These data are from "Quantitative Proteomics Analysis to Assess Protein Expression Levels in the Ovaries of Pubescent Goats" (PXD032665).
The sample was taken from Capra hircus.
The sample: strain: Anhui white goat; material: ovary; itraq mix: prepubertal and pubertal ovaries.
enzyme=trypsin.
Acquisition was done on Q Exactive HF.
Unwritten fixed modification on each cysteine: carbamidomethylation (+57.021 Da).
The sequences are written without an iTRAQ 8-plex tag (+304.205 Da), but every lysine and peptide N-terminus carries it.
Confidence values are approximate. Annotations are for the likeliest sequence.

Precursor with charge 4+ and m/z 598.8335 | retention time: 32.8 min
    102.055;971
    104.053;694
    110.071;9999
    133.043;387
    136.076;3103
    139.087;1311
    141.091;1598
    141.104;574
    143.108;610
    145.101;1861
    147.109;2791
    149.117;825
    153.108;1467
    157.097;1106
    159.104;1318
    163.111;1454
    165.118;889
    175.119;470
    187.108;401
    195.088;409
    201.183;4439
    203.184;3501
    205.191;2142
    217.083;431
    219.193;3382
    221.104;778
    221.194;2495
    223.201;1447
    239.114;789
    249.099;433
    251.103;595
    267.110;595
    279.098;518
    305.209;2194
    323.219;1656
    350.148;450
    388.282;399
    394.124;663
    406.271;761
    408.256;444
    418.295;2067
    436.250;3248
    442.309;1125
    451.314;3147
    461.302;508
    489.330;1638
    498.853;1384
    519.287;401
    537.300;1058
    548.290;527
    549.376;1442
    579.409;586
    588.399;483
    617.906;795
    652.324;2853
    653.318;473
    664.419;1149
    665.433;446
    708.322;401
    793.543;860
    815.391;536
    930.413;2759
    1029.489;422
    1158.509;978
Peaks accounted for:
* 102.055 = immonium E
* 104.053 = immonium M
* 110.071 = immonium H
* 136.076 = immonium Y
* 305.209 = tag ion
* 394.124 = N(+0.98)YD internal
* 408.256 = a1
* 436.250 = b1
* 442.309 = y2(2+)
* 451.314 = y1
* 498.853 = y3(2+)
* 519.287 = b2-H2O
* 537.300 = b2
* 549.376 = y4(2+)
* 617.906 = y5(2+)
* 652.324 = b3
* 815.391 = b4
* 930.413 = b5
* 1029.489 = b6
* 1158.509 = b7
ID: MTN(+0.98)YDVEHTIKK (prob. 99%)
Elemental formula: C85[13C]21H174N25[15N]3O31S | Explained intensity: 43% | Cleavages seen: 11 of 11 | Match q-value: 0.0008 | Observed mass: 2391.305 Da | Order not fixed by the main ion series: none